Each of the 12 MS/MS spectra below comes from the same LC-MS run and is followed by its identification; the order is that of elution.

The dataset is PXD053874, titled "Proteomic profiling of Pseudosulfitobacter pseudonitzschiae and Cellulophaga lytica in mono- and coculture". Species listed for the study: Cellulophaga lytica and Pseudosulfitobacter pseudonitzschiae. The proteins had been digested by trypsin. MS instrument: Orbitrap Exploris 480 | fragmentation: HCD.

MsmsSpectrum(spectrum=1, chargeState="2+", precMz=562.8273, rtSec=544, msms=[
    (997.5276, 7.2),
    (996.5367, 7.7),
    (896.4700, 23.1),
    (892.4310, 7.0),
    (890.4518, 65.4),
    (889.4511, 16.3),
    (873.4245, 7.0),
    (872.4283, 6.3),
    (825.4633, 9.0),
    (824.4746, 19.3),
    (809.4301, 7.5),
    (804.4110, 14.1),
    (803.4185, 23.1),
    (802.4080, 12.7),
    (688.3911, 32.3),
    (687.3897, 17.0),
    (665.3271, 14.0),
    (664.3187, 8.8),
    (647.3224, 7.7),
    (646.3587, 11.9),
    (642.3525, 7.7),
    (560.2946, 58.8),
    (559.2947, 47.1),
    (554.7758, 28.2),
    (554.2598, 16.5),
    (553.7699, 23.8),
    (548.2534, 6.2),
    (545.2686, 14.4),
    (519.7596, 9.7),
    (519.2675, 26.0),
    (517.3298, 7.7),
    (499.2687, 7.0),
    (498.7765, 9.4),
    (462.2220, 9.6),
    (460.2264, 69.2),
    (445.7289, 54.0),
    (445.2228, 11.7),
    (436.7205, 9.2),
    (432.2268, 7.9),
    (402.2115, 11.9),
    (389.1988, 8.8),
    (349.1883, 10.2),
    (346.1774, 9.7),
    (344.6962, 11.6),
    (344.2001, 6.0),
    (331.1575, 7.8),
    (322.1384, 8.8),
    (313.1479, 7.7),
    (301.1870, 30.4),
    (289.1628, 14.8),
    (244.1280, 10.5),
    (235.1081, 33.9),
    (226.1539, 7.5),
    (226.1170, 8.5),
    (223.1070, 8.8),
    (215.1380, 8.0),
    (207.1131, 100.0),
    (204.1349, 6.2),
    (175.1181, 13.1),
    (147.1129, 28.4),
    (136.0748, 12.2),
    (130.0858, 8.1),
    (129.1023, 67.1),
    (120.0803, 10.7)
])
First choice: KPKEPIMPGK
Estimated probability: 90%
Other candidates: none found
Assignments: 129.1023 y1-H2O, 130.0858 y1-NH3, 147.1129 y1, 204.1349 y2, 226.1539 b2, 301.1870 y3, 432.2268 y4, 498.7765 y9++, 642.3525 y6, 824.4746 b7, 996.5367 y9

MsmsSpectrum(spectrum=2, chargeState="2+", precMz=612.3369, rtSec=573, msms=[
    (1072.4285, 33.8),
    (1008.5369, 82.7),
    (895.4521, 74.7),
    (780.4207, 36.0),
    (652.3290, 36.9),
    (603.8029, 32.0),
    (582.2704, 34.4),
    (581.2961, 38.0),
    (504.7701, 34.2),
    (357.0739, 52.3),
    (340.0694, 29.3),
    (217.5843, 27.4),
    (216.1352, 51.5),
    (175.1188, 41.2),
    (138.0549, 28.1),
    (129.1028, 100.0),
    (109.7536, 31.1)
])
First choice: SKIDKATGFEK
Estimated probability: 99%
Other candidates: none found
Assignments: 129.1028 y1-H2O, 216.1352 b2, 504.7701 y9++, 581.2961 y5, 652.3290 y6, 780.4207 y7, 895.4521 y8, 1008.5369 y9

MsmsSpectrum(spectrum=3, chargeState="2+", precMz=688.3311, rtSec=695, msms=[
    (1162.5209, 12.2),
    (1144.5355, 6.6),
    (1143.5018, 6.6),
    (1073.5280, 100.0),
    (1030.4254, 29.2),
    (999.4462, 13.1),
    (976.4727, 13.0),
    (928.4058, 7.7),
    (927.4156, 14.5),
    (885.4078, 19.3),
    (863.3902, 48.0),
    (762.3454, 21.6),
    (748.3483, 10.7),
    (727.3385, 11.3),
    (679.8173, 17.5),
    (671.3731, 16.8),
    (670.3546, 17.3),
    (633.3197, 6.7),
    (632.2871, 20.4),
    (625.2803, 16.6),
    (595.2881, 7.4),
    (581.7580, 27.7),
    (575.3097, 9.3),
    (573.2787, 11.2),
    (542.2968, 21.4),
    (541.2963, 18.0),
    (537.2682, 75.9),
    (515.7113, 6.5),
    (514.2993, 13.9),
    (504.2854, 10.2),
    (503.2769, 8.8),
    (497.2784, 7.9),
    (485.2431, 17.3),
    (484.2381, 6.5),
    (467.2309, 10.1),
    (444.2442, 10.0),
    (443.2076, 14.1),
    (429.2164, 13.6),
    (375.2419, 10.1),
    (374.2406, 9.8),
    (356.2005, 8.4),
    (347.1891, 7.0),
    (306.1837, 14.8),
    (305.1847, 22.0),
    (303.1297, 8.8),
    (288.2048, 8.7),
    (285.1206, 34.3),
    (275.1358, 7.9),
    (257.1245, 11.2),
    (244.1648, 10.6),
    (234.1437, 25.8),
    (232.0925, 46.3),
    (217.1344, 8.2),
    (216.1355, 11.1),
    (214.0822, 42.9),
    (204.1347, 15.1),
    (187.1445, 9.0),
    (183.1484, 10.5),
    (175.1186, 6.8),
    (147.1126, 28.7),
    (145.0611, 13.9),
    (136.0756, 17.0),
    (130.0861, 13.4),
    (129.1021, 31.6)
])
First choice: SGSAPITHYDAEK
Estimated probability: 99%
Other candidates: none found
Assignments: 129.1021 y1-H2O, 130.0861 y1-NH3, 136.0756 Y immonium, 145.0611 b2, 147.1126 y1, 214.0822 b3-H2O, 232.0925 b3, 275.1358 a4, 285.1206 b4-H2O, 303.1297 b4, 347.1891 y3, 537.2682 y9++, 625.2803 y5, 679.8173 prec-NH3++, 727.3385 internal-PITHYD, 762.3454 y6, 863.3902 y7, 976.4727 y8, 1073.5280 y9
Probably co-isolated: LTYNHDDGNISK (2+, m/z 688.83): 234.1437 y2, 633.3197 y6, 748.3483 y7, 885.4078 y8, 999.4462 y9, 1030.4254 b9, 1143.5018 b10

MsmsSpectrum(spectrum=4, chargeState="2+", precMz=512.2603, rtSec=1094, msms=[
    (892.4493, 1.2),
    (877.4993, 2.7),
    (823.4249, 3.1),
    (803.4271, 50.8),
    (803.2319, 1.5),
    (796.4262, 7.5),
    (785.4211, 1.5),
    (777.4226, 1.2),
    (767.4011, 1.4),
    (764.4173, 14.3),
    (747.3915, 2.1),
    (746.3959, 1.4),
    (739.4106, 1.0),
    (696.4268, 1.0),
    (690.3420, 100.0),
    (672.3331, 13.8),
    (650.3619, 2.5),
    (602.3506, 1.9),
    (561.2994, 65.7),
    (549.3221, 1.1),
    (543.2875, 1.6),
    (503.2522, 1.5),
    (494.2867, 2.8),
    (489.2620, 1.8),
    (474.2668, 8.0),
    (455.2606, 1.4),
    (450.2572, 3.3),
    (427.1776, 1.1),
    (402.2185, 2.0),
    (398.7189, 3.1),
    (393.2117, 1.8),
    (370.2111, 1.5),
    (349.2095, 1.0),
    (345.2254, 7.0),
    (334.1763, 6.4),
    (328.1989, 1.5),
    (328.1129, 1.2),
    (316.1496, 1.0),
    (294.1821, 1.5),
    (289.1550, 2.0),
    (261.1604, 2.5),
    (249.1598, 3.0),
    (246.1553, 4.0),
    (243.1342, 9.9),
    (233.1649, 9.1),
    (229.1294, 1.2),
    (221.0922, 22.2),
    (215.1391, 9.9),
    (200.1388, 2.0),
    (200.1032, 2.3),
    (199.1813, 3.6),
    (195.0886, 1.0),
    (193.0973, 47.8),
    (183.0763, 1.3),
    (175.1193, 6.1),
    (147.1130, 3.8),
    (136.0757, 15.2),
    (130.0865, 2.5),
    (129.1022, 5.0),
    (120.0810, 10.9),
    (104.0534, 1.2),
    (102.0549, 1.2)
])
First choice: GYIESEVAR
Estimated probability: 99%
Other candidates: none found
Assignments: 102.0549 E immonium, 136.0757 Y immonium, 175.1193 y1, 193.0973 a2, 215.1391 internal-IE-CO, 221.0922 b2, 229.1294 y2-NH3, 243.1342 internal-IE, 246.1553 y2, 316.1496 internal-SEV, 328.1989 y3-NH3, 334.1763 b3, 345.2254 y3, 393.2117 y7-H2O++, 402.2185 y7++, 474.2668 y4, 503.2522 prec-H2O++, 543.2875 y5-H2O, 561.2994 y5, 672.3331 y6-H2O, 690.3420 y6, 785.4211 y7-H2O, 803.4271 y7
Probably co-isolated: FLNTVTTTK (2+, m/z 512.79): 147.1130 y1, 261.1604 b2, 349.2095 y3, 450.2572 y4, 549.3221 y5, 764.4173 y7, 877.4993 y8

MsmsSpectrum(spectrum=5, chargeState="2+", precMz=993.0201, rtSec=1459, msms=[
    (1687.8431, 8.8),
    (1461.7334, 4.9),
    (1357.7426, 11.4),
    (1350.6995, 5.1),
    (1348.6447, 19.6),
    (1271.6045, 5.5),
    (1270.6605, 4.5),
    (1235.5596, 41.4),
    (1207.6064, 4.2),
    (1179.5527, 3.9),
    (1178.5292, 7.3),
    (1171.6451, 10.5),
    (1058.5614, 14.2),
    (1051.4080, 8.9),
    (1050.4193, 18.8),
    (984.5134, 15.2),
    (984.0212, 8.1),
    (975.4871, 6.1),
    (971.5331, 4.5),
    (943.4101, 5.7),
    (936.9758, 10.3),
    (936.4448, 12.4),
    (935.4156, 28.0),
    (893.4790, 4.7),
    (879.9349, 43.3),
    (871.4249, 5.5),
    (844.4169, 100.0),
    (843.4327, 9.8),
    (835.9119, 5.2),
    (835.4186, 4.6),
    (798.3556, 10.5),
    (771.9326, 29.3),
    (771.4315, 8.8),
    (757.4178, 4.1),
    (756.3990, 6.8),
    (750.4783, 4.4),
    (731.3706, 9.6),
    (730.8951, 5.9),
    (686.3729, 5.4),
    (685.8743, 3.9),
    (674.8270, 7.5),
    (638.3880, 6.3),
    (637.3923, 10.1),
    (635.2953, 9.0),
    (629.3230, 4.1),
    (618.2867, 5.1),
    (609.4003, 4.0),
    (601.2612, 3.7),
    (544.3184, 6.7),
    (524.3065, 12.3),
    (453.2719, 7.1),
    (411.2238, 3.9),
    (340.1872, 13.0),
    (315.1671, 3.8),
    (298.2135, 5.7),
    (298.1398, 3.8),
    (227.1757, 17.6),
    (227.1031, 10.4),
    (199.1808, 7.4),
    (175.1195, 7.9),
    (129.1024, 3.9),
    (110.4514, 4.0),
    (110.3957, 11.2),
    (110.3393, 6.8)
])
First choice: ILAPEILGKDHYSC[+71.0371]AQR
Estimated probability: 90%
Other candidates: none found
Assignments: 175.1195 y1, 199.1808 a2, 227.1031 internal-PE, 227.1757 b2, 298.1398 internal-APE, 298.2135 b3, 340.1872 internal-PEI, 411.2238 internal-LAPE, 453.2719 internal-PEIL, 524.3065 b5, 609.4003 a6, 618.2867 y10++, 635.2953 y5, 637.3923 b6, 638.3880 internal-PEILGK, 674.8270 y11++, 731.3706 y12++, 750.4783 b7, 798.3556 y6, 835.4186 y14-H2O++, 835.9119 y14-NH3++, 844.4169 y14++, 871.4249 y15-NH3++, 879.9349 y15++, 935.4156 y7, 984.0212 prec-H2O++, 984.5134 prec-NH3++, 1178.5292 y9, 1235.5596 y10, 1348.6447 y11, 1461.7334 y12, 1687.8431 y14

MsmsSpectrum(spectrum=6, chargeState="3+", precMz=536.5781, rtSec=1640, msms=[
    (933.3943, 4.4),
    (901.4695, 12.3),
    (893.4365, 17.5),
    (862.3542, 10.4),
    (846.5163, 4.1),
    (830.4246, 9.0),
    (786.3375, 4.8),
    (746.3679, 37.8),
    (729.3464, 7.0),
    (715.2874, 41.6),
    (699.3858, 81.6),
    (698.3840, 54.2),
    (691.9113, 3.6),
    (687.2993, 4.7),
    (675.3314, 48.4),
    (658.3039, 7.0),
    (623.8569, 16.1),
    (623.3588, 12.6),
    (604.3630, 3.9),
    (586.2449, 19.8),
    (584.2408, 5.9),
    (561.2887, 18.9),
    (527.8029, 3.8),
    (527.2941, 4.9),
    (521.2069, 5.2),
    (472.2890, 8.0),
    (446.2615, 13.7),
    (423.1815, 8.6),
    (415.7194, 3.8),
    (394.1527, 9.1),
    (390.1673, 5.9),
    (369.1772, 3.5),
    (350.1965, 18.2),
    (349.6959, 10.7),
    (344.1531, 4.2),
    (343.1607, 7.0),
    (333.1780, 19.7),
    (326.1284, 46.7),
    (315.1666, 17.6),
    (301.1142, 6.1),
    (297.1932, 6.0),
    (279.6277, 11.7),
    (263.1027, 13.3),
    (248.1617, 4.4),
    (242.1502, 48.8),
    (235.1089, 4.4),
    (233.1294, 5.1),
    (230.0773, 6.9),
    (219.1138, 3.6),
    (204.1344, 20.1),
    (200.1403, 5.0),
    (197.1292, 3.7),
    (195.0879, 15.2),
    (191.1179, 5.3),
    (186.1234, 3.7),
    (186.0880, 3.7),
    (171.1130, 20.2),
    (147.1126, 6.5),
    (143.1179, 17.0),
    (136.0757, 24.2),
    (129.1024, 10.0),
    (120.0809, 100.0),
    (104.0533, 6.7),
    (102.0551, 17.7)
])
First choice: GHMPYEFANDIEGK
Estimated probability: 99%
Other candidates: none found
Assignments: 102.0551 E immonium, 104.0533 M immonium, 120.0809 F immonium, 129.1024 y1-H2O, 136.0757 Y immonium, 147.1126 y1, 186.0880 internal-AN, 186.1234 y2-H2O, 191.1179 internal-FA-CO, 195.0879 b2, 204.1344 y2, 219.1138 internal-FA, 230.0773 internal-ND, 301.1142 internal-AND, 315.1666 y3-H2O, 326.1284 b3, 333.1780 y3, 343.1607 internal-NDI, 390.1673 internal-PYE, 423.1815 b4, 446.2615 y4, 521.2069 internal-MPYE, 561.2887 y5, 586.2449 b5, 658.3039 y6-NH3, 675.3314 y6, 715.2874 b6, 729.3464 y7-NH3, 746.3679 y7, 862.3542 b7, 893.4365 y8, 933.3943 b8

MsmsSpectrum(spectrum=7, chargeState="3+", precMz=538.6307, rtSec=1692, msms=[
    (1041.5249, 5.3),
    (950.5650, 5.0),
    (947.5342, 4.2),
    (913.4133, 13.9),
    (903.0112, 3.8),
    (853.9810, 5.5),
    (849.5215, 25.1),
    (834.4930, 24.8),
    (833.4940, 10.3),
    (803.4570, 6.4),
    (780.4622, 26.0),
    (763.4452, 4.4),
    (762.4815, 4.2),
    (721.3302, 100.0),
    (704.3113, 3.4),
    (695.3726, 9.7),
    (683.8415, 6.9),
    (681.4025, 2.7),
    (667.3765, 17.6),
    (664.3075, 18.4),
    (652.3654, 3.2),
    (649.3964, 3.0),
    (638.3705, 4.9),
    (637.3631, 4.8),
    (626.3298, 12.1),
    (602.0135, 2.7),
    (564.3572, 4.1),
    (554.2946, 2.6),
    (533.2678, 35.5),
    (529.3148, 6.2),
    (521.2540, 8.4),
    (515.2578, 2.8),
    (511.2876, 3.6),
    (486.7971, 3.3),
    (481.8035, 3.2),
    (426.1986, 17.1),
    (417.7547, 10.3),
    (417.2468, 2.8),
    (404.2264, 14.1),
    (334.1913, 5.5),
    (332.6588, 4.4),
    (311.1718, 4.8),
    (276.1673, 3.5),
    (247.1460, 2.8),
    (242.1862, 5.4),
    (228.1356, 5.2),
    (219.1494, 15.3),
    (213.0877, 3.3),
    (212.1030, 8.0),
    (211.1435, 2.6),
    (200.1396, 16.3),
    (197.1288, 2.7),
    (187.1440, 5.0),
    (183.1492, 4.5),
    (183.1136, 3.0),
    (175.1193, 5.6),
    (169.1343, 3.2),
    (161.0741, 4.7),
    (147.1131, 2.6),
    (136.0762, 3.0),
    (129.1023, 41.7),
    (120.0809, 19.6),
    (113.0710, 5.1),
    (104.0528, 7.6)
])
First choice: IKPNVDLLGMEQTR
Estimated probability: 98%
Other candidates: none found
Assignments: 104.0528 M immonium, 175.1193 y1, 212.1030 internal-PN, 242.1862 b2, 276.1673 y2, 311.1718 internal-PNV, 332.6588 y5++, 334.1913 b6++, 404.2264 y3, 426.1986 internal-PNVD, 515.2578 y4-H2O, 533.2678 y4, 652.3654 internal-PNVDLL, 664.3075 y5, 667.3765 b6, 704.3113 y6-NH3, 721.3302 y6, 780.4622 b7, 950.5650 b9

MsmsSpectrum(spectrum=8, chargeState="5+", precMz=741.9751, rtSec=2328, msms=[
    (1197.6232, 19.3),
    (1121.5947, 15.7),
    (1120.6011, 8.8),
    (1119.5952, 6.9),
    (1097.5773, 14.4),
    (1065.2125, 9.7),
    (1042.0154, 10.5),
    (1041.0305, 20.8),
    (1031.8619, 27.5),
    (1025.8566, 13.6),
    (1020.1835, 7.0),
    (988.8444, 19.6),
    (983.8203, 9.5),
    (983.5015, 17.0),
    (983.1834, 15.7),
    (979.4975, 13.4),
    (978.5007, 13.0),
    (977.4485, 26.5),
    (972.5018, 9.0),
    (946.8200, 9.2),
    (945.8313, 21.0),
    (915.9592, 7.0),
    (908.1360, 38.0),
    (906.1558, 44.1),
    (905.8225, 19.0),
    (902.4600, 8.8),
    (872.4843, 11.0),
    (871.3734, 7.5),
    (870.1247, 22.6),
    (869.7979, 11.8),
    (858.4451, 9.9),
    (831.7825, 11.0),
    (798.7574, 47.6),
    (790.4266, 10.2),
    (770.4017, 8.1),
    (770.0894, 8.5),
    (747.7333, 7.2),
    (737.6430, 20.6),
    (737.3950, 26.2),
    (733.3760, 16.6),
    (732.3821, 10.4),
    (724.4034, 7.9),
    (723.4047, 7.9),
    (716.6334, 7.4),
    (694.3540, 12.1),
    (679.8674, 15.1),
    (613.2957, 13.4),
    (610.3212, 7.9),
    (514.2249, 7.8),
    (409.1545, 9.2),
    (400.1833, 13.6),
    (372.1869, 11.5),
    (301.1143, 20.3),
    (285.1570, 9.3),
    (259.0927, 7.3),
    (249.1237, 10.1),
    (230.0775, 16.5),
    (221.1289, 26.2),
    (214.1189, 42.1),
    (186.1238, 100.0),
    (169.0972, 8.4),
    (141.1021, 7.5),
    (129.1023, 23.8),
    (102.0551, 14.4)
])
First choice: NVADNVEELDNVSLIHLDHLSQMTDETLEKRK
Estimated probability: 99%
Other candidates: none found
Assignments: 102.0551 E immonium, 129.1023 y1-H2O, 186.1238 a2, 214.1189 b2, 230.0775 internal-DN, 259.0927 internal-EE, 285.1570 b3, 301.1143 internal-ADN, 372.1869 a4, 400.1833 b4, 514.2249 b5, 613.2957 b6, 694.3540 y17+++, 733.3760 y12++, 798.7574 y20+++, 831.7825 y21+++, 858.4451 y14++, 869.7979 y22+++, 870.1247 y22+++ isotope, 871.3734 b8, 908.1360 y23+++, 915.9592 y15++, 945.8313 y24+++, 972.5018 y16++, 988.8444 y25+++, 1031.8619 y26+++, 1041.0305 y17++, 1097.5773 y18++, 1119.5952 y9, 1120.6011 y9 isotope, 1197.6232 y20++

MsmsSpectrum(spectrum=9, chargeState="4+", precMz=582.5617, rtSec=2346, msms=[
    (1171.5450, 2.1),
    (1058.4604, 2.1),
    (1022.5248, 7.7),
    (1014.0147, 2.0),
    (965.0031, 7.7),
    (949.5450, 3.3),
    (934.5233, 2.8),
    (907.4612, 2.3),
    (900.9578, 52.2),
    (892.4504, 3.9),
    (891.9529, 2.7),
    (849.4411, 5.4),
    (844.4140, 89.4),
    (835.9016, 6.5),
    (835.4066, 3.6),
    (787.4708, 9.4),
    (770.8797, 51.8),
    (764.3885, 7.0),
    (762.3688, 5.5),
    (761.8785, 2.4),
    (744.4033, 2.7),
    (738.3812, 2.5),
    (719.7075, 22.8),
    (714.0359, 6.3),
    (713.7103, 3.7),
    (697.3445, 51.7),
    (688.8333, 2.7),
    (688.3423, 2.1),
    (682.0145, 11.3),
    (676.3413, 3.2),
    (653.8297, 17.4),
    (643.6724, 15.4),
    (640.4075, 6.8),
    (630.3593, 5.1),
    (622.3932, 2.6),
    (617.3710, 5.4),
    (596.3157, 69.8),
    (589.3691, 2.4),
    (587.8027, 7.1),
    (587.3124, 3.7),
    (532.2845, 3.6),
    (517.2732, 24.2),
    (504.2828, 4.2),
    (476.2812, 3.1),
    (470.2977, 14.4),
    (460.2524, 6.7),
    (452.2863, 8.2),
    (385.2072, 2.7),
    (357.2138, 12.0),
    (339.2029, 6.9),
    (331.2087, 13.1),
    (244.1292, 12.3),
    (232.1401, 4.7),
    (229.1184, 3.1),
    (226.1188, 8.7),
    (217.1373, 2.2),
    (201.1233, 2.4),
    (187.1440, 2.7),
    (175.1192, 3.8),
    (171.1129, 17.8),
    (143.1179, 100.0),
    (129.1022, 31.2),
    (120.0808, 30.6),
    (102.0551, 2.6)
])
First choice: GIIDKLFFSDQRYNLGEVGR
Estimated probability: 99%
Other candidates: none found
Assignments: 102.0551 E immonium, 120.0808 F immonium, 143.1179 a2, 171.1129 b2, 175.1192 y1, 201.1233 internal-ID-CO, 229.1184 internal-ID, 232.1401 y2, 244.1292 internal-DK, 331.2087 y3, 357.2138 internal-IDK, 460.2524 y4, 470.2977 internal-IIDK, 504.2828 internal-DKLF, 517.2732 y5, 532.2845 y9++, 587.3124 y10-H2O++, 587.8027 y10-NH3++, 596.3157 y10++, 622.3932 b6-H2O, 630.3593 y6, 640.4075 b6, 643.6724 y16+++, 653.8297 y11++, 682.0145 y17+++, 688.3423 y12-H2O++, 688.8333 y12-NH3++, 697.3445 y12++, 719.7075 y18+++, 744.4033 y7, 761.8785 y13-H2O++, 762.3688 y13-NH3++, 770.8797 y13++, 787.4708 b7, 835.4066 y14-H2O++, 835.9016 y14-NH3++, 844.4140 y14++, 849.4411 b14++, 891.9529 y15-H2O++, 892.4504 y15-NH3++, 900.9578 y15++, 907.4612 y8, 965.0031 y16++, 1014.0147 y17-NH3++, 1022.5248 y17++

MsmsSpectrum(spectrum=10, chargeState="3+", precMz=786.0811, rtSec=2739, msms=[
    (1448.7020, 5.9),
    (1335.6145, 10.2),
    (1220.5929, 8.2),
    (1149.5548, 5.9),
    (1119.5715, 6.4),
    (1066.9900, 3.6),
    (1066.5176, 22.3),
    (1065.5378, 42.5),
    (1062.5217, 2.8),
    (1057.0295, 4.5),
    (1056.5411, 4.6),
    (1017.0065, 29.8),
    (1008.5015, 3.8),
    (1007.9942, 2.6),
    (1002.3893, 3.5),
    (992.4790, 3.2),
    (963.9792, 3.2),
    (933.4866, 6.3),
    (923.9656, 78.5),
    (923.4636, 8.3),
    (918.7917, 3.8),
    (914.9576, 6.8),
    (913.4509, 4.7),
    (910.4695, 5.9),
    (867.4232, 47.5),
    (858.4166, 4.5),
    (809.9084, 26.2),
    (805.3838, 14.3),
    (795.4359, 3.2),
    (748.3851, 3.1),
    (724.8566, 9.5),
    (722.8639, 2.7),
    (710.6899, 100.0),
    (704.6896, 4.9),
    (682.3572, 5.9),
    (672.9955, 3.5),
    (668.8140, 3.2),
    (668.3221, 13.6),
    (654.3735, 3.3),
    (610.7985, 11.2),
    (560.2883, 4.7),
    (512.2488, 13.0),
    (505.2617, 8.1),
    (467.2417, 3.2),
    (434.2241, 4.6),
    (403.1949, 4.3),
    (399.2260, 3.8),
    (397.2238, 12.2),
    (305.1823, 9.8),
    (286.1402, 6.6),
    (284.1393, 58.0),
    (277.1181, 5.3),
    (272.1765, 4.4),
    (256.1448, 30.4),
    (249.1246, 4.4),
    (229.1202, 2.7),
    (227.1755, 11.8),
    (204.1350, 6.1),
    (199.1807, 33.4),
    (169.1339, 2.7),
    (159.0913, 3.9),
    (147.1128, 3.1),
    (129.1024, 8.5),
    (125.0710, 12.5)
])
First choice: LLPWIDGLLDASEKHYAETGK
Estimated probability: 99%
Other candidates: none found
Assignments: 129.1024 y1-H2O, 147.1128 y1, 159.0913 W immonium, 199.1807 a2, 204.1350 y2, 227.1755 b2, 229.1202 internal-ID, 256.1448 internal-PW-CO, 284.1393 internal-PW, 286.1402 internal-IDG, 305.1823 y3, 397.2238 internal-LPW, 399.2260 internal-IDGL, 403.1949 y7++, 434.2241 y4, 467.2417 y8++, 505.2617 y5, 512.2488 internal-PWID, 610.7985 y11++, 668.3221 y6, 682.3572 internal-PWIDGL, 710.6899 y19+++, 724.8566 y13++, 748.3851 y20+++, 795.4359 b7, 805.3838 y7, 809.9084 y15++, 858.4166 y16-H2O++, 867.4232 y16++, 914.9576 y17-H2O++, 923.9656 y17++, 933.4866 y8, 1007.9942 y18-H2O++, 1008.5015 y18-NH3++, 1017.0065 y18++, 1062.5217 y9, 1065.5378 y19++, 1149.5548 y10, 1220.5929 y11, 1335.6145 y12, 1448.7020 y13

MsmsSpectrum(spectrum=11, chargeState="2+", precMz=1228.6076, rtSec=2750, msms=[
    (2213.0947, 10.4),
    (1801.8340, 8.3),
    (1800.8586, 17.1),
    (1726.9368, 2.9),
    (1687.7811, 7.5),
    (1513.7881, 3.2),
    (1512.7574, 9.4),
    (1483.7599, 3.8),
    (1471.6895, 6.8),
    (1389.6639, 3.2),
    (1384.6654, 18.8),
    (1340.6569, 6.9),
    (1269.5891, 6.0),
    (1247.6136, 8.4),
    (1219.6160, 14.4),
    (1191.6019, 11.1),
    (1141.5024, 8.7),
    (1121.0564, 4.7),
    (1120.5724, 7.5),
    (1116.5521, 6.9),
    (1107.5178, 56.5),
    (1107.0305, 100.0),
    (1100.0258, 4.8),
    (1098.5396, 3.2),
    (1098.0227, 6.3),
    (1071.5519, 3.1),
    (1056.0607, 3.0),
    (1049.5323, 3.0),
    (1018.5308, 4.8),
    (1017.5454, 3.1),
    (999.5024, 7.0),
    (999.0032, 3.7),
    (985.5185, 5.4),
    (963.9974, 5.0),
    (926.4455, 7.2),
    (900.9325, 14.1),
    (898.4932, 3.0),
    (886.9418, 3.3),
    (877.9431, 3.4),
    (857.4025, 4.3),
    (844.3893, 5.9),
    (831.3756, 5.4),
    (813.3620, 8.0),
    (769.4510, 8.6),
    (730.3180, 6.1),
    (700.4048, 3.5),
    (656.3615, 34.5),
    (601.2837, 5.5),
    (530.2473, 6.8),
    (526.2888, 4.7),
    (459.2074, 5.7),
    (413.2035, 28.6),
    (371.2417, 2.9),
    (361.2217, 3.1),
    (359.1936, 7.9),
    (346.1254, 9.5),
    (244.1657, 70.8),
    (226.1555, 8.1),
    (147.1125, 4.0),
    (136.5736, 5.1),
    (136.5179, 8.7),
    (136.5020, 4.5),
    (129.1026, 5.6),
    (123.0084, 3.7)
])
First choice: TDELAAETIKHMMSELPSLDPK
Estimated probability: 99%
Other candidates: none found
Assignments: 129.1026 y1-H2O, 147.1125 y1, 226.1555 y2-H2O, 244.1657 y2, 346.1254 b3, 359.1936 y3, 413.2035 internal-PSLD, 459.2074 b4, 530.2473 b5, 601.2837 b6, 656.3615 y6, 730.3180 b7, 769.4510 y7, 813.3620 b8-H2O, 831.3756 b8, 844.3893 b15++, 898.4932 y8, 900.9325 b16++, 926.4455 b9-H2O, 963.9974 y17++, 985.5185 y9, 999.5024 y18++, 1049.5323 b19++, 1056.0607 y19++, 1098.0227 b20-H2O++, 1098.5396 y10-H2O, 1107.0305 b20++, 1116.5521 y10, 1120.5724 y20++, 1191.6019 b11-H2O, 1219.6160 prec-H2O++, 1247.6136 y11, 1340.6569 b12, 1384.6654 y12, 1471.6895 b13, 1512.7574 y13, 1687.7811 b15, 1800.8586 b16

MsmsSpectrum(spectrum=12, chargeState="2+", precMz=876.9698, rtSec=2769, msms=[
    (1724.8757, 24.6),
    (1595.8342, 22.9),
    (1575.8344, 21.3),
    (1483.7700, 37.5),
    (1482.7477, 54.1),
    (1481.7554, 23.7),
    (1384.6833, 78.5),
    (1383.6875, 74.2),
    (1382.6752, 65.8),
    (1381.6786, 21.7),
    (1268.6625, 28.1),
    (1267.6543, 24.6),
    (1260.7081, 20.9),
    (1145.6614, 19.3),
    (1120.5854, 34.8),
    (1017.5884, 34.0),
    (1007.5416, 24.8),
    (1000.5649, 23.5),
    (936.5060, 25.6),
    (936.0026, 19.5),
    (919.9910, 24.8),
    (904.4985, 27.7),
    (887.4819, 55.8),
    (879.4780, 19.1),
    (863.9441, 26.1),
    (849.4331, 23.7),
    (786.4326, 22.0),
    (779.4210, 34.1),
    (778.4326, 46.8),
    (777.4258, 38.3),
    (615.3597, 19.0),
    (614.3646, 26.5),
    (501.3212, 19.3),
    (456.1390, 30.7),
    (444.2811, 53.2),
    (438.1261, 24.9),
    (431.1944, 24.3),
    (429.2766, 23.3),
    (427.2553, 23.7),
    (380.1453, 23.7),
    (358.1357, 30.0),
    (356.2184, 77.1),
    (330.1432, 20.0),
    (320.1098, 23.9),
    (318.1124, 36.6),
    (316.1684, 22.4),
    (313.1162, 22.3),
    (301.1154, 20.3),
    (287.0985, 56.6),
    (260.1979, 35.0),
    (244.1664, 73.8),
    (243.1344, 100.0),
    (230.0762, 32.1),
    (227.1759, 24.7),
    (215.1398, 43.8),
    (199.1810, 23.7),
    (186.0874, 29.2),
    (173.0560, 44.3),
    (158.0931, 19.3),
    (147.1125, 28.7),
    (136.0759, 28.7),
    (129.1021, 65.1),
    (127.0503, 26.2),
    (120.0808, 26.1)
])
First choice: DYTLDKITSDILDLK
Estimated probability: 99%
Other candidates: none found
Assignments: 129.1021 y1-H2O, 136.0759 Y immonium, 147.1125 y1, 260.1979 y2, 380.1453 b3, 786.4326 y7-NH3, 849.4331 b7, 887.4819 y8-NH3, 904.4985 y8, 1000.5649 y9-NH3, 1017.5884 y9, 1145.6614 y10, 1260.7081 y11